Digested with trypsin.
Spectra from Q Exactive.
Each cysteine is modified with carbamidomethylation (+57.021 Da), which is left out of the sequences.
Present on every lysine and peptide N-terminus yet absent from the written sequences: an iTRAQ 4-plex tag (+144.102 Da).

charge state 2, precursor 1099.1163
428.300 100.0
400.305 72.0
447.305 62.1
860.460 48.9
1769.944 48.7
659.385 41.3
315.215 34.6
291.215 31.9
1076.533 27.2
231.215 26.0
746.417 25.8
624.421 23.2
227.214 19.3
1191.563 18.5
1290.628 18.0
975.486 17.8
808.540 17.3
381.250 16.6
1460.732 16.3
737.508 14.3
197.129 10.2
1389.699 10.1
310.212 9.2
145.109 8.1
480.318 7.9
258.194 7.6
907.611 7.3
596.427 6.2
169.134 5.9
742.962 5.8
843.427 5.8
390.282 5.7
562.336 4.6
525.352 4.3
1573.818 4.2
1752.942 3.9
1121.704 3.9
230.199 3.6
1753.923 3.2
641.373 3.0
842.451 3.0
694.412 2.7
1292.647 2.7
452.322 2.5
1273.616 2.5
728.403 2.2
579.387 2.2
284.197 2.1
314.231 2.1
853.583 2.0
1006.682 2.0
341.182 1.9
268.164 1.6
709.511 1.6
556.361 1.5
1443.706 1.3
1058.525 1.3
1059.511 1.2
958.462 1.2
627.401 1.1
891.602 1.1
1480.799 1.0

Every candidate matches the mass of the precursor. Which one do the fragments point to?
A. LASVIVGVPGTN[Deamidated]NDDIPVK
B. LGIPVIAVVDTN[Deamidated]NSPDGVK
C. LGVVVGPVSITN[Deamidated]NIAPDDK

LGIPVIAVVDTN[Deamidated]NSPDGVK, listed as B.

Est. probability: 98%
Explained peaks: 291.22 = y1, 390.28 = y2, 447.31 = y3, 562.34 = y4, 659.39 = y5, 746.42 = y6, 860.46 = y7, 975.49 = y8, 1076.53 = y9, 1191.56 = y10, 1290.63 = y11, 1389.70 = y12, 1460.73 = y13, 1573.82 = y14, 1769.94 = y16, 258.19 = b1, 315.22 = b2, 428.30 = b3, 525.35 = b4, 624.42 = b5, 737.51 = b6, 808.54 = b7, 907.61 = b8, 1006.68 = b9, 1121.70 = b10, 641.37 = y5-H2O, 728.40 = y6-H2O, 842.45 = y7-H2O, 843.43 = y7-NH3, 958.46 = y8-NH3, 1058.53 = y9-H2O, 1059.51 = y9-NH3, 1273.62 = y11-NH3, 1443.71 = y13-NH3, 230.20 = a1, 400.31 = a3, 596.43 = a5, 709.51 = a6, 169.13 = PV-CO internal, 197.13 = PV internal, 268.16 = GIP internal, 284.20 = VIA internal, 310.21 = IPV internal, 381.25 = PVIA internal, 480.32 = PVIAV internal, 579.39 = PVIAVV internal, 145.11 = whole tag